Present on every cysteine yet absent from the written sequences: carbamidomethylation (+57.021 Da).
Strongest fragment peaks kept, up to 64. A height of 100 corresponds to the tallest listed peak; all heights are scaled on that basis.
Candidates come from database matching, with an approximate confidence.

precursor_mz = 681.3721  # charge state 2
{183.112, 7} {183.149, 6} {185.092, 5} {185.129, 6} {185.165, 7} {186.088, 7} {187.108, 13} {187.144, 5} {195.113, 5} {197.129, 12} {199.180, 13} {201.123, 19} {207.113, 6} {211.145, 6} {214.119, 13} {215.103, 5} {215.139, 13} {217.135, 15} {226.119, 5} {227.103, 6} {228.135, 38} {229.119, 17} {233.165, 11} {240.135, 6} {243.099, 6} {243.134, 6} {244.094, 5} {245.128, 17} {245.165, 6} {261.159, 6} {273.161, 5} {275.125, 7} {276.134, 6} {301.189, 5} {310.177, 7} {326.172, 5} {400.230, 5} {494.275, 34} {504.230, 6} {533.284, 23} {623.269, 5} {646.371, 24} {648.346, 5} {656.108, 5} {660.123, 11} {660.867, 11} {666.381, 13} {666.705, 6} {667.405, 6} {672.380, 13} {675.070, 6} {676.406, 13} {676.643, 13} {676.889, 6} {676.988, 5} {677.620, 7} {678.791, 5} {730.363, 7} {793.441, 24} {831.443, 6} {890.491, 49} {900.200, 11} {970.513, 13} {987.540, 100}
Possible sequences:
1) GIGFPPFLGGPFR - 99%
Chemical formula: C68H96N16O14 | Cleavages seen: 6 of 12 | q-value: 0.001
Fragment annotation:
m/z 533.284: y5
m/z 646.371: y6
m/z 793.441: y7
m/z 890.491: y8
m/z 987.540: y9
m/z 494.275: y9++
m/z 228.135: b3
m/z 970.513: y9-NH3
m/z 195.113: PP internal
m/z 217.135: FP-CO internal
m/z 233.165: FL-CO internal
m/z 245.128: FP internal
m/z 261.159: FL internal

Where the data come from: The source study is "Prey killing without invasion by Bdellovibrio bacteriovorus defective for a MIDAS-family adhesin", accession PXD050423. The sample: organism: Escherichia coli prey with Bdellovibrio bacteriovorus predator; strain: B. bacteriovorus HD100 Δbd0875 on E. coli S17-1; material: empty bdelloplasts enriched by Percoll gradient; genotype: predator deletion of bd0875 (MIDAS adhesin). Digested with trypsin. Setup: Q Exactive, HCD.